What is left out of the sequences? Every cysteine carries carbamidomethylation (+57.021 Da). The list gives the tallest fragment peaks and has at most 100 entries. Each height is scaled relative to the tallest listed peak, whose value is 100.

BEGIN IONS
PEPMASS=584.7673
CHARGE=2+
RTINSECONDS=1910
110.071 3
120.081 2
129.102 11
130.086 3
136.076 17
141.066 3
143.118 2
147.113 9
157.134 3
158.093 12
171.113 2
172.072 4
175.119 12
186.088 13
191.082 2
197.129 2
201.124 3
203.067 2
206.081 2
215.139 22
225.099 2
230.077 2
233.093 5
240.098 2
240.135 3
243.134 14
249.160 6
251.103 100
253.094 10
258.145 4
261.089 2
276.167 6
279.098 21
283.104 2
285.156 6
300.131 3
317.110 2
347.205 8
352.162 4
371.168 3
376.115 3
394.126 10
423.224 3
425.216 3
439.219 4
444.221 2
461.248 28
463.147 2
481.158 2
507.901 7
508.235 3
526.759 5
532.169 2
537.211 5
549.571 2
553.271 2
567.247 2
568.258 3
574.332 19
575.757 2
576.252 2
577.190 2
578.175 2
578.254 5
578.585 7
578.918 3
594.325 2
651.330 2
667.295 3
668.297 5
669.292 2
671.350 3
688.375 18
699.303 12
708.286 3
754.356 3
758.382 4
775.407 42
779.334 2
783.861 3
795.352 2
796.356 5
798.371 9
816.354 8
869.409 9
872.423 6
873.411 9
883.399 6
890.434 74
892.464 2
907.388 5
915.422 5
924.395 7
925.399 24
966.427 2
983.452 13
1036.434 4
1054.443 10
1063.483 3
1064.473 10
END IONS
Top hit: DYDSNLNATR
Confidence: 99%
Mods: none
Precursor mass error: +3.8 ppm
Intensity explained: 55%
Bond coverage: 8 of 9
Observed mass: 1167.520 Da
Residues the ladder does not order: D1-Y2
Peak assignments: 175.119 is y1, 276.167 is y2, 347.205 is y3, 461.248 is y4, 574.332 is y5, 688.375 is y6, 775.407 is y7, 890.434 is y8, 279.098 is b2, 394.126 is b3, 481.158 is b4, 708.286 is b6, 158.093 is y1-NH3, 444.221 is y4-NH3, 671.350 is y6-NH3, 758.382 is y7-NH3, 872.423 is y8-H2O, 873.411 is y8-NH3, 261.089 is b2-H2O, 376.115 is b3-H2O, 463.147 is b4-H2O, 577.190 is b5-H2O, 578.175 is b5-NH3, 251.103 is a2, 575.757 is parent-H2O 2+, 576.252 is parent-NH3 2+, 186.088 is int. NA, 203.067 is int. DS, 317.110 is int. DSN, 136.076 is imm. Y
Probable co-eluting peptide: LEEQDEFEK [z=2] - 147.113 is y1, 243.134 is b2, 423.224 is y3, 667.295 is y5, 795.352 is y6, 924.395 is y7

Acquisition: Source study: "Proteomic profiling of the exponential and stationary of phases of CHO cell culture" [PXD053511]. Origin (species): Cricetulus griseus. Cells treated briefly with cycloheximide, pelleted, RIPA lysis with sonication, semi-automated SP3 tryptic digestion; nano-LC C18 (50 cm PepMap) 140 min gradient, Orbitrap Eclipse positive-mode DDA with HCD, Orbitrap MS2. Experimental condition: strain: CHO-K1GS (non-antibody producing); material: cell pellet; medium: CD FortiCHO with 4 mM L-glutamine; treatment: cycloheximide before harvest; dose: 100 µg/ml for 5 min; time: 96 h (exponential phase). Cleaved with trypsin. Peptides were fragmented with HCD and the spectra were recorded on Orbitrap Eclipse.